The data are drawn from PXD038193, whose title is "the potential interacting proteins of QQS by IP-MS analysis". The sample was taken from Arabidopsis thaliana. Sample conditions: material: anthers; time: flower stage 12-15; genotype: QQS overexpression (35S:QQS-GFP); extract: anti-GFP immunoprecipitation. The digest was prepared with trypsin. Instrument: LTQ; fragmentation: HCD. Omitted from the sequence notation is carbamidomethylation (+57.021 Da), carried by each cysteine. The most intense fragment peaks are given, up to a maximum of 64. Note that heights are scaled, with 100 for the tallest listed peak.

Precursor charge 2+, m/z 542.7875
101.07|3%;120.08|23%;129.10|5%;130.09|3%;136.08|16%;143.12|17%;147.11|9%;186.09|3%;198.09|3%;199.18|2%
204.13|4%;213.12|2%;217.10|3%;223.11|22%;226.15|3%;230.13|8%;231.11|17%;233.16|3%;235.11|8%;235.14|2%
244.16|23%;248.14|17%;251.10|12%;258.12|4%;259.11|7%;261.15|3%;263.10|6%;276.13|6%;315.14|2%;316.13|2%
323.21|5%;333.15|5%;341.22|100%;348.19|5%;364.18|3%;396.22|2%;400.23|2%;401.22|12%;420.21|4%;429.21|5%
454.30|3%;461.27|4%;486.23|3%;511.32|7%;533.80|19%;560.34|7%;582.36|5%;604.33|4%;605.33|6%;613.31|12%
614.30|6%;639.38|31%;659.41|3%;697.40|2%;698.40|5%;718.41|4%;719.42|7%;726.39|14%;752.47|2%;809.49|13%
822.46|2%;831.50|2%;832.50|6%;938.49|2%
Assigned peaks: Imm-F at 120.08; y1-H2O at 129.10; y1-NH3 at 130.09; Imm-Y at 136.08; y1 at 147.11; y2 at 204.13; a2 at 235.11; y3 at 261.15; b2 at 263.10; y4 at 348.19; y5 at 461.27; y6 at 560.34; y7 at 659.41; y8 at 822.46
Call: FDYVVISGGK
How sure: near certain
Other contenders: none
Theoretical neutral mass: 1083.5601 Da; Error: +0.4 ppm; Bonds covered: 8 of 9; Observed mass: 1083.560 Da
Likely interfering peptide: QFGIGGALPPK/2 at m/z 542.81, with y2 at 244.16; b2 at 276.13; y3 at 341.22; y4 at 454.30; y7 at 639.38; y8 at 752.47; y9 at 809.49